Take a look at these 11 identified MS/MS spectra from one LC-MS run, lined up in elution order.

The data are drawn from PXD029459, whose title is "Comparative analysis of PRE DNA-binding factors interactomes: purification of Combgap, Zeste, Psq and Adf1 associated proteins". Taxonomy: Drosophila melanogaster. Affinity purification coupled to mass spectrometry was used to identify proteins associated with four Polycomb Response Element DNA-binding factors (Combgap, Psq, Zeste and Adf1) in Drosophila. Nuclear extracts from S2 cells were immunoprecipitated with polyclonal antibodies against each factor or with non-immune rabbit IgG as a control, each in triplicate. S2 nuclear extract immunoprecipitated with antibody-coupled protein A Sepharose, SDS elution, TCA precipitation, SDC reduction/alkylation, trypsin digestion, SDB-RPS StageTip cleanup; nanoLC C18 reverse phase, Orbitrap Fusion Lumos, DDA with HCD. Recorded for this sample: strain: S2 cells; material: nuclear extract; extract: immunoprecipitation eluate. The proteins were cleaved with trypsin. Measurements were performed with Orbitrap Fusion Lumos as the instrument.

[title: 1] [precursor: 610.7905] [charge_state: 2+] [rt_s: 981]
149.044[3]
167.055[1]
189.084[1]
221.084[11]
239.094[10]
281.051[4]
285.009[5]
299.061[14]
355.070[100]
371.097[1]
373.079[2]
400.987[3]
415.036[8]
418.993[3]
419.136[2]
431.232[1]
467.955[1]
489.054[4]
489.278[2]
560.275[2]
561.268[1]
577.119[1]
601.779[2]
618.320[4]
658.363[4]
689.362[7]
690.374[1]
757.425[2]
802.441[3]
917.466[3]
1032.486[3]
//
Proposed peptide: TSDDLAEADRK 90%
Modified residues: none
Formula: C48H81N15O22
Intensity explained: 13%
Bonds covered: 7 of 10
Neutral mass: 1219.566 Da
What each peak is: b2 (189.08), b4 (419.14), y4 (489.28), y10 2+ (560.28), p-H2O 2+ (601.78), y5 (618.32), y6 (689.36), y7 (802.44), y8 (917.47), y9 (1032.49)

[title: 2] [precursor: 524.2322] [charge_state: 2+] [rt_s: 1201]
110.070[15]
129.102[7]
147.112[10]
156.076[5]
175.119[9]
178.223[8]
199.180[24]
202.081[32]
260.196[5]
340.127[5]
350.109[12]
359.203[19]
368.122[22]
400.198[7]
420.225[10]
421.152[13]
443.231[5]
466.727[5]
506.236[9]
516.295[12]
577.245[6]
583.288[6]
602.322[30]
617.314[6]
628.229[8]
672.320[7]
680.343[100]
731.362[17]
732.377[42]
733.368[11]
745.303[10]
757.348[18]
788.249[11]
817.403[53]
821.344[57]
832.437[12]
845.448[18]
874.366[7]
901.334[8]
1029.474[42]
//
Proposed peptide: DDHPYC(+57.02)IK 99%
Modified residues: carbamidomethylation on C6
Formula: C45H66N12O15S
Intensity explained: 40%
Bonds covered: 7 of 7
Neutral mass: 1046.450 Da
What each peak is: imm(H) (110.07), y1-H2O (129.10), y1 (147.11), y2 (260.20), a3 (340.13), b3-H2O (350.11), b3 (368.12), y3 (420.23), internal-PYC(+57.02) (421.15), y7 2+ (466.73), y4 (583.29), b5 (628.23), y5 (680.34), y6 (817.40), b7 (901.33)

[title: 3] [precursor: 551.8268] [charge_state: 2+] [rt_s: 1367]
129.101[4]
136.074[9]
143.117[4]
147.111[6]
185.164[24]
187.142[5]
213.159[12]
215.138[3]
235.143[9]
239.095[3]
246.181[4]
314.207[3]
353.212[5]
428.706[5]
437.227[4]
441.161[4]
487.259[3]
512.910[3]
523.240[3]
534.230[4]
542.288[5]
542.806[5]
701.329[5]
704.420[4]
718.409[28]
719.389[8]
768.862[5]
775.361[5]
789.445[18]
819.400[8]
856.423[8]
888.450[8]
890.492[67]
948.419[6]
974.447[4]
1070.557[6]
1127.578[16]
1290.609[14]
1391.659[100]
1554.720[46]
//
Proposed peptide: VITAGGASTVVK 90%
Modified residues: none
Formula: C48H87N13O16
Intensity explained: 34%
Bonds covered: 5 of 11
Neutral mass: 1101.639 Da
What each peak is: y1-H2O (129.10), y1 (147.11), a2 (185.16), b2 (213.16), y2 (246.18), b3 (314.21), y8 (718.41), y9 (789.45), y10 (890.49)

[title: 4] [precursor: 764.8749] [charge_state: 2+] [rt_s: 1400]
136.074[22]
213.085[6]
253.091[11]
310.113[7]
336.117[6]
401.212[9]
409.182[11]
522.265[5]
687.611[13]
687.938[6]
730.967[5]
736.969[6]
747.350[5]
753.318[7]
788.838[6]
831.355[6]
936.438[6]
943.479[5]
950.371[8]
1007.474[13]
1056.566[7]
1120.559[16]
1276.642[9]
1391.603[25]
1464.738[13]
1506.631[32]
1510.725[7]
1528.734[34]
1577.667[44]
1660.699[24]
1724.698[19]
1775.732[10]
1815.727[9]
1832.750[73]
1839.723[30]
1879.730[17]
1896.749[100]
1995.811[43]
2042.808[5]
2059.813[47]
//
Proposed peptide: DHGVIASDAVAQAM(+15.99)K 90%
Modified residues: oxidation on M14
Formula: C63H105N19O23S
Intensity explained: 17%
Bonds covered: 5 of 14
Neutral mass: 1527.735 Da
What each peak is: b2 (253.09), b3 (310.11), b4 (409.18), b5 (522.27), y9 (936.44), y10-CH4SO (943.48), y10 (1007.47), y11-CH4SO (1056.57), y11 (1120.56), y13 (1276.64), p (1528.73)

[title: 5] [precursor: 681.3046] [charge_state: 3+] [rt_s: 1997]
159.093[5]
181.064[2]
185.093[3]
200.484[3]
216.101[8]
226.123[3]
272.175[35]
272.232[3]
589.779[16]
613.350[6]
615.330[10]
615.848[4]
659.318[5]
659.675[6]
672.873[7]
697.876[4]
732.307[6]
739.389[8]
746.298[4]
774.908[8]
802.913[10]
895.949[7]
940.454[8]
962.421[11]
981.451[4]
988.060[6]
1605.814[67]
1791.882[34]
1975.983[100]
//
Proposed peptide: QKDIFSM(+15.99)DVTEEESDPR 90%
Modified residues: oxidation on M7
Formula: C84H132N22O35S
Intensity explained: 15%
Bonds covered: 4 of 16
Neutral mass: 2040.892 Da
What each peak is: y2 (272.18), y6 (732.31), y8 (962.42), b8 (981.45)

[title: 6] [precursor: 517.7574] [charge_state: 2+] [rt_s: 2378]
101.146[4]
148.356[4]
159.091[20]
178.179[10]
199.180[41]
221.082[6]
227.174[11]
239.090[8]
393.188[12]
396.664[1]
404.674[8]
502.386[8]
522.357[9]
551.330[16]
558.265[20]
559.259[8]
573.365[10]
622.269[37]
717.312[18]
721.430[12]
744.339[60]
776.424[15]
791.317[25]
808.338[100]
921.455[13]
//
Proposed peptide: LLWNDAM(+15.99)R 90%
Modified residues: oxidation on M7
Formula: C45H71N13O13S
Intensity explained: 70%
Bonds covered: 3 of 7
Neutral mass: 1033.500 Da
What each peak is: imm(W) (159.09), a2 (199.18), b2 (227.17), y3 (393.19), y6 2+ (404.67), y5-CH4SO (558.27), y5 (622.27), y6-CH4SO (744.34), y6-NH3 (791.32), y6 (808.34)

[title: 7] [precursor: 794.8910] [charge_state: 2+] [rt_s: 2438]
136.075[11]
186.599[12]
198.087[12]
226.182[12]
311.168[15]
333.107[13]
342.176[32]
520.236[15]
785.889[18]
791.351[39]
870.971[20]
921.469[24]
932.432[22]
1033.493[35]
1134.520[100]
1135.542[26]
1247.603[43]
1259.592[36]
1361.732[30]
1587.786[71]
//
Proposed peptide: VNQITELNLDNC(+57.02)R 90%
Modified residues: carbamidomethylation on C12
Formula: C64H109N21O24S
Intensity explained: 46%
Bonds covered: 4 of 12
Neutral mass: 1587.767 Da
What each peak is: b3 (342.18), p-H2O 2+ (785.89), y6 (791.35), y8 (1033.49), y9 (1134.52), y10 (1247.60)

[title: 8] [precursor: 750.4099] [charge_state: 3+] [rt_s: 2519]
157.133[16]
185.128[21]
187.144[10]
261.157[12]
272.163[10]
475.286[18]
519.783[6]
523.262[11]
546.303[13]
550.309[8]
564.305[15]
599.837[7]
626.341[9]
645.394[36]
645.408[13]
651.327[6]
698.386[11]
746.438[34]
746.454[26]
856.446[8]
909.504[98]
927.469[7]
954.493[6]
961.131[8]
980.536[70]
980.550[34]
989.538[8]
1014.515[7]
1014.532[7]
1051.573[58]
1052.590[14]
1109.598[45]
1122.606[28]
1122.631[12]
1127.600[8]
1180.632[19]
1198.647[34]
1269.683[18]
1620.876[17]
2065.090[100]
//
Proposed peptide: LASAGTKPGVSSAAAAYTGLTLNK 90%
Modified residues: none
Formula: C98H165N27O33
Intensity explained: 77%
Bonds covered: 11 of 23
Neutral mass: 2248.208 Da
What each peak is: a2 (157.13), b2 (185.13), y2 (261.16), b3 (272.16), y4 (475.29), b12-H2O 2+ (519.78), b13 2+ (564.31), b14 2+ (599.84), b15-H2O 2+ (626.34), y6 (645.39), y7 (746.44), y8 (909.50), y9 (980.54), y21 2+ (989.54), y10 (1051.57), b13-H2O (1109.60), y11 (1122.61), b13 (1127.60), b14-H2O (1180.63), b14 (1198.65), b15 (1269.68), y17 (1620.88), y22 (2065.09)

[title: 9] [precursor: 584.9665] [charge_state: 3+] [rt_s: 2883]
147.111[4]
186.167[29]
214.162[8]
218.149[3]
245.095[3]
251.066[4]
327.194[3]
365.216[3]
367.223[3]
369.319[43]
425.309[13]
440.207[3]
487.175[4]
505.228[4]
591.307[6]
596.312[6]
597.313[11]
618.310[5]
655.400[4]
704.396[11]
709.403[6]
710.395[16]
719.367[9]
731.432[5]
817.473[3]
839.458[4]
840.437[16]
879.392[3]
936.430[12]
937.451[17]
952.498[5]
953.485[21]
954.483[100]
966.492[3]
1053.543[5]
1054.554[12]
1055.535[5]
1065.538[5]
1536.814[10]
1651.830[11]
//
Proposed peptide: KFESVLLGC(+57.02)TLDDQK 90%
Modified residues: carbamidomethylation on C9
Formula: C76H125N19O26S
Intensity explained: 11%
Bonds covered: 8 of 14
Neutral mass: 1751.878 Da
What each peak is: y1 (147.11), y4 (505.23), b5 (591.31), y5 (618.31), b6 (704.40), y6 (719.37), b7 (817.47), y7 (879.39)

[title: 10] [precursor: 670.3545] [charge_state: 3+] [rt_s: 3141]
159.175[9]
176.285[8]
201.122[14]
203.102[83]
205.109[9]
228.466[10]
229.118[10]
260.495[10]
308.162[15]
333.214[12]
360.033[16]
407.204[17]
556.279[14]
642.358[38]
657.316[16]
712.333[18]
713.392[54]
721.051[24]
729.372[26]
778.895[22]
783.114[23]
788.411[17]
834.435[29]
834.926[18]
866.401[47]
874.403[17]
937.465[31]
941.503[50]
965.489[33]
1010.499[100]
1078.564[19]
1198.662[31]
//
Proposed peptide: NPIQVC(+57.02)VGSLDLAATHSVK 90%
Modified residues: carbamidomethylation on C6
Formula: C86H145N25O28S
Intensity explained: 39%
Bonds covered: 8 of 18
Neutral mass: 2008.042 Da
What each peak is: b3-NH3 (308.16), y3 (333.21), y6 (642.36), b6 (712.33), y7 (713.39), y14 2+ (729.37), y15 2+ (778.90), y16-NH3 2+ (834.44), b9-H2O (937.47), y9 (941.50), y12 (1198.66)

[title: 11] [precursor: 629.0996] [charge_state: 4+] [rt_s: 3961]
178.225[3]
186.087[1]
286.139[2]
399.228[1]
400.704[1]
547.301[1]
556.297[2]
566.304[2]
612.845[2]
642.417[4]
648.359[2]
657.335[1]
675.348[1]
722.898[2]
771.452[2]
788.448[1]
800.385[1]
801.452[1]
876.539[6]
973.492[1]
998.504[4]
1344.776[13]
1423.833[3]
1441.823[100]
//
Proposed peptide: GDILEFLGQVPPGTNVPHPTLLAK 90%
Modified residues: none
Formula: C116H185N29O33
Intensity explained: 85%
Bonds covered: 8 of 23
Neutral mass: 2512.369 Da
What each peak is: internal-GQ (186.09), b3 (286.14), b4 (399.23), y6 (642.42), b6-H2O (657.34), b6 (675.35), y8 (876.54), b9 (973.49), y13 (1344.78), y14-H2O (1423.83), y14 (1441.82)